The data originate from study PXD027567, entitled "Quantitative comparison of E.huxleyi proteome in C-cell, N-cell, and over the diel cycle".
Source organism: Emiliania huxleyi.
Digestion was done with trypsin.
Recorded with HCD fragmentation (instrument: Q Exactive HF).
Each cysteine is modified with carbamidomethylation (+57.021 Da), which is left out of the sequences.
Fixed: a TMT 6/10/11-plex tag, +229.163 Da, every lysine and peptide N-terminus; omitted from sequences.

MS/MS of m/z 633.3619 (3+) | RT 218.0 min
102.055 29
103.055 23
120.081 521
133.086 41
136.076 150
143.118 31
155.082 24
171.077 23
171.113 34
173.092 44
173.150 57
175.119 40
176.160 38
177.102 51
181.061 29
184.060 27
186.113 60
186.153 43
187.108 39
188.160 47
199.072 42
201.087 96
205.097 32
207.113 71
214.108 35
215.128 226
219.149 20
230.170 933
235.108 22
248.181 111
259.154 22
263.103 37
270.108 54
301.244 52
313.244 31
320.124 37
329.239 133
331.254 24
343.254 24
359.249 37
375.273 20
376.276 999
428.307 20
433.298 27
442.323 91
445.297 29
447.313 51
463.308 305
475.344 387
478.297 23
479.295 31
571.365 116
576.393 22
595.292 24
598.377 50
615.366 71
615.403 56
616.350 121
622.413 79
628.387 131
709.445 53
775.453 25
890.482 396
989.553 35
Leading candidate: VIEGFDVAESFVK, 99%
Modified residues: only the fixed ones
Precursor error: +1.9 ppm
Explained intensity: 68%
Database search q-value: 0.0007
Protein match: Peptidyl-prolyl cis-trans isomerase (EMIHUDRAFT_215851, R1DHC7)
Location: 132-144
Observed mass: 1897.064 Da
What each peak is: 376.276 -> y1, 475.344 -> y2, 622.413 -> y3, 709.445 -> y4, 329.239 -> b1, 442.323 -> b2, 571.365 -> b3, 628.387 -> b4, 775.453 -> b5, 890.482 -> b6, 989.553 -> b7, 359.249 -> y1-NH3, 301.244 -> a1, 143.118 -> int VA-CO, 171.113 -> int VA, 173.092 -> int AE-CO, 177.102 -> int GF-CO, 201.087 -> int AE, 205.097 -> int GF, 207.113 -> int SF-CO, 235.108 -> int SF, 263.103 -> int FD, 320.124 -> int GFD, 102.055 -> Imm-E, 120.081 -> Imm-F, 230.170 -> tag ion